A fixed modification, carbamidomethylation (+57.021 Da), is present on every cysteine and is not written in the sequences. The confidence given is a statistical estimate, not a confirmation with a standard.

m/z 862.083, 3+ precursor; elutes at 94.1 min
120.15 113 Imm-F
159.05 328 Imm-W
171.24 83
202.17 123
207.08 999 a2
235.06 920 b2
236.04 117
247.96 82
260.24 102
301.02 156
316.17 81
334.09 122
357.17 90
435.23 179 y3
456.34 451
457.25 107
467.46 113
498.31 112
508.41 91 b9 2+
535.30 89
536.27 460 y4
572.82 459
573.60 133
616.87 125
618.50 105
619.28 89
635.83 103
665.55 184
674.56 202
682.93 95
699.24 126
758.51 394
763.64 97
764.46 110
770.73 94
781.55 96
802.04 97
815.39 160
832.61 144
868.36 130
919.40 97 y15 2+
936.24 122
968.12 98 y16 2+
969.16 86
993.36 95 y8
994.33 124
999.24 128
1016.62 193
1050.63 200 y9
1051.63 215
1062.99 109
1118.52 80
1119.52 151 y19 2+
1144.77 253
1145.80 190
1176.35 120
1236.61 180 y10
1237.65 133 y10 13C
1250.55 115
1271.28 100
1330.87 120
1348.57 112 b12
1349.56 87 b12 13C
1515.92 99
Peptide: SFINSTPHMSFVWGDDNITFLR (prob. 99%)
Mods: none | Chemical formula: C118H170N30O34S | Calculated monoisotopic mass: 2583.2216 Da | Bond coverage: 10 of 21 | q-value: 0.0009 | Source protein: Probable malate:quinone oxidoreductase (mqo, A0A2N9AV24) | Position in protein: 154-175 | Species: Methylorubrum extorquens | Measured neutral mass: 2583.227 Da | Order taken from the database: S1-F2, N4-T6, H8-M9, S10-V12, D15-I18, F20-R22

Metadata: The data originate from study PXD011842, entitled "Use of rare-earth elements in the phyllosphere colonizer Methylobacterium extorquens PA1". The analysed material came from Methylorubrum extorquens PA1. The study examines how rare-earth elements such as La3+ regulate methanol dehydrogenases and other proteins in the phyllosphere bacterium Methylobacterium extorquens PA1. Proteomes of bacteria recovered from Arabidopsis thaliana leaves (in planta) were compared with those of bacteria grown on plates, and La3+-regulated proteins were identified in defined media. Experimental condition: strain: PA1; material: bacterial cells. The digest was prepared with trypsin. Setup: Orbitrap Fusion, HCD. Low-resolution MS/MS; allow 0.5 m/z on fragment masses.